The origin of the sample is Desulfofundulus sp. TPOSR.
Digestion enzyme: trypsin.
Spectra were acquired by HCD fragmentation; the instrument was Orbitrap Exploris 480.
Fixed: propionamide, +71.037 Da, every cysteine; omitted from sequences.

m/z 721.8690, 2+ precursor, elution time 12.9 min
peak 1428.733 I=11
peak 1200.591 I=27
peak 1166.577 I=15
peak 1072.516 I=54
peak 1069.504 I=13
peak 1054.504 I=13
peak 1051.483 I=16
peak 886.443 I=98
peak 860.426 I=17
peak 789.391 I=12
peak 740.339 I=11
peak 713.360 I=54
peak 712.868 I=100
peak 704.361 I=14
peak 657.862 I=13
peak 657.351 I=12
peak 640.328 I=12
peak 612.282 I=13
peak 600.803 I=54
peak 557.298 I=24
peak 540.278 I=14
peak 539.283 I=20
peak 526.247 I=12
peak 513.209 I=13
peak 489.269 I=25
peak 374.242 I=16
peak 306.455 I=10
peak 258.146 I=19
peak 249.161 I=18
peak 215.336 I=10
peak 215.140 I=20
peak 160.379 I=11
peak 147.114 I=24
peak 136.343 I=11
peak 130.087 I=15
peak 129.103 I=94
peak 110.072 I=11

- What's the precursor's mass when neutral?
  Taking the proton mass 1.00728 off the m/z and then multiplying by 2 gives 1441.723 Da.

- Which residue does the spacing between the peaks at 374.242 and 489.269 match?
  The separation is 115.027, consistent with aspartate (D) at residue mass 115.027.

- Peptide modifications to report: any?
  None to report.

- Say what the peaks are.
  147.11	y1
374.24	y3
489.27	y4
789.39	y6
886.44	y7
1072.52	y9
1200.59	y10
600.80	y10++
657.35	y11++
557.30	b5
1069.50	b9
129.10	y1-H2O
130.09	y1-NH3
258.15	y2-NH3
1054.50	y9-H2O
539.28	b5-H2O
540.28	b5-NH3
1051.48	b9-H2O
526.25	b9-H2O++
215.14	a2
712.87	precursor-H2O++
713.36	precursor-NH3++
513.21	internal-PHYD
612.28	internal-PHYDV
740.34	internal-PHYDVQ
110.07	imm(H)

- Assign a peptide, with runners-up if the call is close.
  1) ELKGEPHYDVQK (near certain, 99%)

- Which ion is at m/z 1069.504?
  The ion at m/z 1069.504 is b9, corresponding to the first 9 residues (ELKGEPHYD), charge 1+.

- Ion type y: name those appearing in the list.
  y1, y3, y4, y6, y7, y9, y10 and y11.

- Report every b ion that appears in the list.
  b5 and b9.

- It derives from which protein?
  Uncharacterized protein (SAMN02745219_01418, A0A1M6FAE5, Desulfofundulus thermosubterraneus), residues 327 to 338.